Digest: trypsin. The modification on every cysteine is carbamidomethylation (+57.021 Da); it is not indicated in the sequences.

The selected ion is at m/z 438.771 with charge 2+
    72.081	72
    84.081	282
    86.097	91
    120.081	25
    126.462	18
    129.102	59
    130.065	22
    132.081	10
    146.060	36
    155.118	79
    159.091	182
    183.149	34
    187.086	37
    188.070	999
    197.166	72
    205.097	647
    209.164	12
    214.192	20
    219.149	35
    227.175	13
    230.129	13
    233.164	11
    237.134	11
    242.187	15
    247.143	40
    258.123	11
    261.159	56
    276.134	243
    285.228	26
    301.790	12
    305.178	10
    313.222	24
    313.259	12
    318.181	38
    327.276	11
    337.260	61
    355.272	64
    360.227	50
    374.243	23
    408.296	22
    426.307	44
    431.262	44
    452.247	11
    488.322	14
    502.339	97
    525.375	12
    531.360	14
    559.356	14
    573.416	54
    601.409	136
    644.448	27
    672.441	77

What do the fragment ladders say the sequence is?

The precursor appears at m/z 438.771 with charge 2+; its neutral mass is 875.527 Da.

Stepping through the b ions from the N-terminus, beginning from a proton (1.007):
b2 242.187: +241.180 = maybe K + L/I; order not shown
b3 355.272: +113.085 = L/I
b4 502.339: +147.067 = F
b5 601.409: +99.070 = V
b6 672.441: +71.032 = A
Beyond the last b ion, up to the whole peptide (MH+, less water): 186.08 = W

The steps fix {241.180}LFVAW, where a mass stands for residues that they leave open. Read L as L or I.

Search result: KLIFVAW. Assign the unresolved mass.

241.180: KL, 241.179 by calculation
Calculated mass 875.527 Da; observed 875.527 Da.

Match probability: 98%
Fragment ions: 72.081 imm. V, 84.081 imm. K-NH3, 86.097 imm. L/I, 120.081 imm. F, 159.091 imm. W, 187.086 y1-H2O+, 205.097 y1+, 214.192 a2+, 219.149 FV-CO internal, 227.175 LI internal, 233.164 IF-CO internal, 242.187 b2+, 247.143 FV internal, 258.123 y2-H2O+, 261.159 IF internal, 276.134 y2+, 318.181 FVA internal, 327.276 a3+, 337.260 b3-H2O+, 355.272 b3+, 360.227 IFV internal, 374.243 LIF internal, 431.262 IFVA internal, 502.339 b4+, 573.416 a5+, 601.409 b5+, 644.448 a6+, 672.441 b6+